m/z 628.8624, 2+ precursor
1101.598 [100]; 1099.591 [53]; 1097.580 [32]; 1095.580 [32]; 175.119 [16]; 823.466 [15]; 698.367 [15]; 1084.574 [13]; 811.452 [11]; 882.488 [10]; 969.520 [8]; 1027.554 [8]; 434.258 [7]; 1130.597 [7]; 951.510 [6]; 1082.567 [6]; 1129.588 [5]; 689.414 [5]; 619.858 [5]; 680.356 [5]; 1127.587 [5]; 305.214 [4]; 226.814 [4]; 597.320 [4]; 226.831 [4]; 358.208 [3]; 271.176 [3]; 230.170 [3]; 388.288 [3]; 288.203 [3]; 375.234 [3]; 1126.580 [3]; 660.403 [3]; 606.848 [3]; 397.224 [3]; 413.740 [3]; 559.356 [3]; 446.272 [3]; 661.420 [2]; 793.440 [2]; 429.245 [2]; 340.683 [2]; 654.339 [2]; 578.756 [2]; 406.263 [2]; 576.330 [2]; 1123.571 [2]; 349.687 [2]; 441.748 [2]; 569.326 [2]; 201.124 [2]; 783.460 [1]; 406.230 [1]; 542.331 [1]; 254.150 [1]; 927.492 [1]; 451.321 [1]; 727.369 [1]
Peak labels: 175.119 is y1, 823.466 is y7, 698.367 is b3, 811.452 is b4, 882.488 is b5, 969.520 is b6, 434.258 is b1, 951.510 is b6-H2O, 619.858 is precursor-H2O++, 680.356 is b3-H2O, 305.214 is whole tag, 597.320 is b2, 358.208 is y3-NH3, 271.176 is y2-NH3, 288.203 is y2, 375.234 is y3, 660.403 is y6, 559.356 is y5, 446.272 is y4, 793.440 is b4-H2O, 429.245 is y4-NH3, 406.263 is a1, 569.326 is a2, 783.460 is a4, 542.331 is y5-NH3
Proposed peptides:
1) [TMTpro]-EYTLASLR: 99%
Mass error: +0.4 ppm; Bonds covered: 7 of 7; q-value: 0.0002; Precursor neutral mass: 1255.710 Da; Residues the ladder does not order: none

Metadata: Peptides were generated by digestion with trypsin. The instrument in this experiment was Orbitrap Fusion Lumos.